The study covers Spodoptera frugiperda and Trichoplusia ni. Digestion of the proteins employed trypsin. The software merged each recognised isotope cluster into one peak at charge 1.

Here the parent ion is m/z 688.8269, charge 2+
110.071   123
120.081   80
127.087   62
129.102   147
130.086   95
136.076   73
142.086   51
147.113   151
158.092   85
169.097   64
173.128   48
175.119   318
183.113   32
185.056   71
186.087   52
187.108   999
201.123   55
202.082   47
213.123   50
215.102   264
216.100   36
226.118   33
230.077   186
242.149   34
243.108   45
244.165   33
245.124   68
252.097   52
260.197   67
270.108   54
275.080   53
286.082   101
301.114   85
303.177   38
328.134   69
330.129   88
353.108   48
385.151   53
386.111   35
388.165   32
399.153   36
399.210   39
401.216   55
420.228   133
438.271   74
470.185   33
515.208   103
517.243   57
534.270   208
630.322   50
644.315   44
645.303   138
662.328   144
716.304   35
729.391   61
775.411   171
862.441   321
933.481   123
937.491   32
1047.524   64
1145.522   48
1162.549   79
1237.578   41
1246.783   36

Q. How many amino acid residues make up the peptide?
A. Peptide length = 12 residues.

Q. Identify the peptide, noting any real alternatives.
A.
1) DVDNASLQNC[+57.0215]LK 0.99

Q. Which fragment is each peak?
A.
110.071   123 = unknown
120.081   80 = unknown
127.087   62 = unknown
129.102   147 = y1-H2O
130.086   95 = y1-NH3
136.076   73 = unknown
142.086   51 = unknown
147.113   151 = y1
158.092   85 = NA-CO internal
169.097   64 = unknown
173.128   48 = SL-CO internal
175.119   318 = unknown
183.113   32 = SL-H2O internal
185.056   71 = unknown
186.087   52 = NA internal
187.108   999 = a2
201.123   55 = SL internal
202.082   47 = DN-CO internal
213.123   50 = unknown
215.102   264 = b2
216.100   36 = unknown
226.118   33 = unknown
230.077   186 = DN internal
242.149   34 = LQ internal
243.108   45 = QN internal
244.165   33 = unknown
245.124   68 = unknown
252.097   52 = unknown
260.197   67 = y2
270.108   54 = unknown
275.080   53 = NC[+57.0215] internal
286.082   101 = unknown
301.114   85 = DNA internal
303.177   38 = unknown
328.134   69 = unknown
330.129   88 = b3
353.108   48 = unknown
385.151   53 = unknown
386.111   35 = unknown
388.165   32 = NC[+57.0215]L internal
399.153   36 = unknown
399.210   39 = unknown
401.216   55 = unknown
420.228   133 = y3
438.271   74 = unknown
470.185   33 = unknown
515.208   103 = b5
517.243   57 = y4-NH3
534.270   208 = y4
630.322   50 = unknown
644.315   44 = unknown
645.303   138 = y5-NH3
662.328   144 = y5
716.304   35 = unknown
729.391   61 = unknown
775.411   171 = y6
862.441   321 = y7
933.481   123 = y8
937.491   32 = unknown
1047.524   64 = y9
1145.522   48 = y10-NH3
1162.549   79 = y10
1237.578   41 = unknown
1246.783   36 = unknown

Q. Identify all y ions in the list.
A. y1, y2, y3, y4, y5, y6, y7, y8, y9 and y10.